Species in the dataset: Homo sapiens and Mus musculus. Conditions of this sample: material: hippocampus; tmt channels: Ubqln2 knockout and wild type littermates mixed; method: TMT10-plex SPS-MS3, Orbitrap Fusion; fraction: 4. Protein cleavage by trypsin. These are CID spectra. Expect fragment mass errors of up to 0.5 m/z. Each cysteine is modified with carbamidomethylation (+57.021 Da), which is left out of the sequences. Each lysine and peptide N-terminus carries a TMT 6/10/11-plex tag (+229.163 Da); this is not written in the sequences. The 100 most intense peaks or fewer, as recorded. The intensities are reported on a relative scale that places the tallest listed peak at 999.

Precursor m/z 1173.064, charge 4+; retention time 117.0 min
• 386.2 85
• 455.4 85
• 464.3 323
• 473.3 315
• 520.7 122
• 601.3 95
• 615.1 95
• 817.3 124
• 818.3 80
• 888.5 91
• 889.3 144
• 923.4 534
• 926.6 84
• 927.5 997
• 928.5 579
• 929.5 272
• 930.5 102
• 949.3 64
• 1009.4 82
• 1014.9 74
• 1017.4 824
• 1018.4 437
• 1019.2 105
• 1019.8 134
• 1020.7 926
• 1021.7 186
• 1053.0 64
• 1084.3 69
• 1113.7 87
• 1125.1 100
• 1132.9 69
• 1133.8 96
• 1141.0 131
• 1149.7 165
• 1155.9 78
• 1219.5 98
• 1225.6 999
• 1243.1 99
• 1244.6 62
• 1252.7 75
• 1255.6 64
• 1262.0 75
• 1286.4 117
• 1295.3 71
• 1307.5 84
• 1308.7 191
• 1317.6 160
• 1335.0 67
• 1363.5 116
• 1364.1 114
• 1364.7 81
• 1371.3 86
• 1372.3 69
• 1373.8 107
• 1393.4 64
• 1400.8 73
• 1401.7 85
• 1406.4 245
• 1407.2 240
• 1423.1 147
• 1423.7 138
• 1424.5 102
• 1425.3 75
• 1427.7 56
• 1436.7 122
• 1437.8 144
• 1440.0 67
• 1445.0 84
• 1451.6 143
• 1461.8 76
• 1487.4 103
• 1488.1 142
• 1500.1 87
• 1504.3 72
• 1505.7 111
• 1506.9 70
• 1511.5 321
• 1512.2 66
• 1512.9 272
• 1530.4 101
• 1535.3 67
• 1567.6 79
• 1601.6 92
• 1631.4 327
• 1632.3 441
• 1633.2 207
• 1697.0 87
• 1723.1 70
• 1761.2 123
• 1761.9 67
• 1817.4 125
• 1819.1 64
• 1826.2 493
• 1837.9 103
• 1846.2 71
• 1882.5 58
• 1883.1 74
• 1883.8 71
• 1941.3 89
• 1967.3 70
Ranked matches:
#1 EEISEAEPGGGSSGDGRPPEESTQEMMEEEEEIPKPK: 0.99
Chemical formula: C187[13C]12H317N46[15N]3O76S2
Intensity explained: 32%
Backbone bonds with an ion: 13 of 36
Protein: Eukaryotic peptide chain release factor GTP-binding subunit ERF3A (Gspt1, Q8R050)
Organism: Mus musculus
Residues whose order the peaks leave open: E1-I3, S4-E5, P8-R17, E21-T23, E25-E29, P34-K35, P36-K37
Ions assigned: 927.5 -> y4 | 1017.4 -> b7 | 928.5 -> y4 isotope | 1018.4 -> b7 isotope | 1631.4 -> b29(2+) or b15 | 464.3 -> y4(2+) | 473.3 -> y2 | 1406.4 -> b35(3+) | 1423.1 -> y20(2+) | 1019.8 -> b19(2+) | 817.3 -> b5 | 520.7 -> y5(2+) | 1243.1 -> b23(2+) | 601.3 -> b3 | 888.5 -> b6 | 1307.5 -> b24(2+) | 818.3 -> b5 isotope | 1084.3 -> b20(2+) | 949.3 -> y20(3+) | 1427.7 -> y8